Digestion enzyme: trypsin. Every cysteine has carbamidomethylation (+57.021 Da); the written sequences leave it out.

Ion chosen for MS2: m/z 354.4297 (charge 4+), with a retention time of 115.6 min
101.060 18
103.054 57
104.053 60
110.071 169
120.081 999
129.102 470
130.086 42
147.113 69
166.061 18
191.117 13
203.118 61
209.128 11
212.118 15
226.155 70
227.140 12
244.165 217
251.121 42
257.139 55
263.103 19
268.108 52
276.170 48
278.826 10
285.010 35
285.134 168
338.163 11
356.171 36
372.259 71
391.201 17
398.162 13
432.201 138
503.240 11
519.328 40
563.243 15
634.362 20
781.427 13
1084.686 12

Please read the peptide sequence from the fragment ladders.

In neutral form, the 4+ precursor at m/z 354.4297 has a mass of 1413.690 Da.

For the y series, read from the C-terminus and start from water plus a proton (19.018):
y1 147.113: +128.095 = K
y2 244.165: +97.052 = P
y3 372.259: +128.094 = K
y4 519.328: +147.069 = F
y5 634.362: +115.034 = D
y6 781.427: +147.065 = F
From the end of the y ladder to the whole peptide (MH+): 633.27 = a stretch of undetermined residues

Reading from the N-terminal end, the b series starts at a proton (1.007):
b? 356.171: +355.164 = a stretch of undetermined residues
b? 503.240: +147.069 = F

Given the precursor mass, the b ion at 503.240 and the y ion at 781.427 break bonds that are 131.04 apart: M

Sequence with mass gaps: {355.164}FMFDFKPK.

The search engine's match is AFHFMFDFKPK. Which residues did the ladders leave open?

355.164 Da is AFH, whose residues add up to 355.164.
The peptide's calculated mass is 1413.690 Da.

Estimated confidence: 99%
Ions assigned: y1 = 147.113, y2 = 244.165, y3 = 372.259, y4 = 519.328, y5 = 634.362, y6 = 781.427, b3 = 356.171, b4 = 503.240, y1-H2O = 129.102, y1-NH3 = 130.086, y2-H2O = 226.155, y2-NH3 = 227.140, b3-H2O = 338.163, a2 = 191.117, int(FH-CO) = 257.139, int(FD) = 263.103, int(FK) = 276.170, int(FH) = 285.134, int(FHF) = 432.201, int(FHFM) = 563.243, imm(M) = 104.053, imm(H) = 110.071, imm(F) = 120.081